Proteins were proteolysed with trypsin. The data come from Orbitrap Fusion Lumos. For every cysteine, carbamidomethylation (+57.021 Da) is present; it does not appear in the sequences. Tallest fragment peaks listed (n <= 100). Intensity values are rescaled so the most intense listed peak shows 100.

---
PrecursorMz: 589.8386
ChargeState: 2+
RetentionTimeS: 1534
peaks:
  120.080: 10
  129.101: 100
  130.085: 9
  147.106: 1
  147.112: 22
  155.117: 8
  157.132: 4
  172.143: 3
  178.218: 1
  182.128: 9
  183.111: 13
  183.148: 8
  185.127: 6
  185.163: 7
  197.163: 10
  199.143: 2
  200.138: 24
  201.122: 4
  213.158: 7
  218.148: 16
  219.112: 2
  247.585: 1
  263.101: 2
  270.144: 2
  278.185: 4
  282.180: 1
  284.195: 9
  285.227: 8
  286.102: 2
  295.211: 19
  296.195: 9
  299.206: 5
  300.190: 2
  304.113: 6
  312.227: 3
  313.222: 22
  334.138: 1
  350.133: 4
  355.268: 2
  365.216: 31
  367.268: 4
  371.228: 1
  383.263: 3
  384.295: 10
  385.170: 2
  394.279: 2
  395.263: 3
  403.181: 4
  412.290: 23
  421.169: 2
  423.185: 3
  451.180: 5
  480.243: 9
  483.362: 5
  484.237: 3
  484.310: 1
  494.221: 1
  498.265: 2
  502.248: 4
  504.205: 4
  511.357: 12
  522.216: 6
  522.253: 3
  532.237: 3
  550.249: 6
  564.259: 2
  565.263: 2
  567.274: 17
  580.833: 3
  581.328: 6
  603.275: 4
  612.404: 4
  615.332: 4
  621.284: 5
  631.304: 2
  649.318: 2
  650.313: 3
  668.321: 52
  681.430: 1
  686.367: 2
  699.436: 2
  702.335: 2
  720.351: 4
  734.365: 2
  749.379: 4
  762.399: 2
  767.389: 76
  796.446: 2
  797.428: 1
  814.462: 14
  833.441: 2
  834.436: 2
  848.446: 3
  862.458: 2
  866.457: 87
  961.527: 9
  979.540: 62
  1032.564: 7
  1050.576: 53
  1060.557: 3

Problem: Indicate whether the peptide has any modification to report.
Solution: No, none.

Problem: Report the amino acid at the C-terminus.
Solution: Lysine, written K.

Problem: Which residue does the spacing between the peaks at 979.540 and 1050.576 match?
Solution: The spacing comes out at 71.036. That corresponds to alanine (A), residue mass 71.037.

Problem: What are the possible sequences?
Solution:
1) KAIVVTSDFAK (99%)

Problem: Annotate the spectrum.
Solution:
120.080	imm. F
129.101	y(1)-H2O
130.085	y(1)-NH3
147.112	y(1)
157.132	int(AI-CO)
172.143	a(2)
182.128	b(2)-H2O
183.111	b(2)-NH3
185.127	int(AI)
185.163	int(IV-CO)
199.143	int(VV)
200.138	b(2)
201.122	y(2)-NH3
213.158	int(IV)
218.148	y(2)
219.112	int(FA)
263.101	int(DF)
282.180	int(VVT-H2O)
284.195	int(AIV)
285.227	a(3)
286.102	int(TSD-H2O)
295.211	b(3)-H2O
296.195	b(3)-NH3
300.190	int(VVT)
304.113	int(TSD)
312.227	int(IVV)
313.222	b(3)
334.138	int(DFA)
350.133	int(SDF)
365.216	y(3)
383.263	int(AIVV)
384.295	a(4)
394.279	b(4)-H2O
395.263	b(4)-NH3
403.181	int(VTSD)
412.290	b(4)
421.169	int(SDFA)
451.180	int(TSDF)
480.243	y(4)
483.362	a(5)
511.357	b(5)
550.249	y(5)-NH3
567.274	y(5)
580.833	p-H2O(2+)
581.328	p-NH3(2+)
612.404	b(6)
650.313	y(6)-H2O
668.321	y(6)
681.430	b(7)-H2O
699.436	b(7)
749.379	y(7)-H2O
767.389	y(7)
796.446	b(8)-H2O
797.428	b(8)-NH3
814.462	b(8)
848.446	y(8)-H2O
866.457	y(8)
961.527	b(9)
979.540	y(9)
1032.564	b(10)
1050.576	y(10)